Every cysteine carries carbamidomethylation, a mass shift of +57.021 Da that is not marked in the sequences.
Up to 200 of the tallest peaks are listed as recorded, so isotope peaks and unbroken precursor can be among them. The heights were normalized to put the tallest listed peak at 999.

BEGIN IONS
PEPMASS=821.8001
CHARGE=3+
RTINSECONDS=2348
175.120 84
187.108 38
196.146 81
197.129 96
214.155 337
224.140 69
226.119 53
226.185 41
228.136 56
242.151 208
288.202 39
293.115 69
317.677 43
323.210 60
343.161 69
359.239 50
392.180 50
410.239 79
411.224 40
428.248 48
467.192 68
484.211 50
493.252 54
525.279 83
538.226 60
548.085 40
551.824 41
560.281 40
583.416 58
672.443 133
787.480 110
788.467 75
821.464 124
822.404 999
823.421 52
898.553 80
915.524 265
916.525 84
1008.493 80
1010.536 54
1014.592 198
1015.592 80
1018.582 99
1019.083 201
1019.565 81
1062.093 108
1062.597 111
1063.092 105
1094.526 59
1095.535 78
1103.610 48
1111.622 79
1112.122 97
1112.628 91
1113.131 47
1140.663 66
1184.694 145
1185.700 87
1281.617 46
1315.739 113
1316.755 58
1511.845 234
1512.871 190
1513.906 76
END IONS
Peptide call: QIVSPQGNKPVMGIVQDSLLAIR
Estimated confidence: 99%
Modified residues: none | Formula: C108H187N31O32S | Calculated monoisotopic mass: 2462.3679 Da | Precursor mass error: +4.3 ppm | Share of listed intensity explained: 57% | Backbone bonds with an ion: 13 of 22 | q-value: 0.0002 | Measured neutral mass: 2462.378 Da | Order not shown by the fragments: Q1-I2, P5-K9, P10-V11, G13-I14, S18-L20
Peak labels: 214.155 is a2; 915.524 is y8; 1511.845 is y14; 242.151 is b2; 1019.083 is y19(2+) M+1; 1014.592 is y9; 1184.694 is y11; 672.443 is y6; 1315.739 is y12; 1062.597 is y20(2+) M+1; 787.480 is y7; 1062.093 is y20(2+); 1063.092 is y20(2+) M+2; 1018.582 is y19(2+); 1112.122 is y21(2+) M+1; 197.129 is internal PV; 1112.628 is y21(2+) M+2; 1185.700 is y11 M+1; 175.120 is y1; 916.525 is y8 M+1; 525.279 is internal PQGNK; 1015.592 is y9 M+1; 410.239 is b4-18; 1111.622 is y21(2+); 224.140 is b2-18; 343.161 is internal VQD; 323.210 is b3-18; 228.136 is internal VQ; 226.119 is internal PQ; 359.239 is y3; 428.248 is b4; 1113.131 is y21(2+) M+3; 411.224 is b4-17; 288.202 is y2; 187.108 is internal VS

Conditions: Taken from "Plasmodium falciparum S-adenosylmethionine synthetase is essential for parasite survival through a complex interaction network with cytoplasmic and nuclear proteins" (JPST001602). Proteins were proteolysed with trypsin. Fragmentation technique: HCD.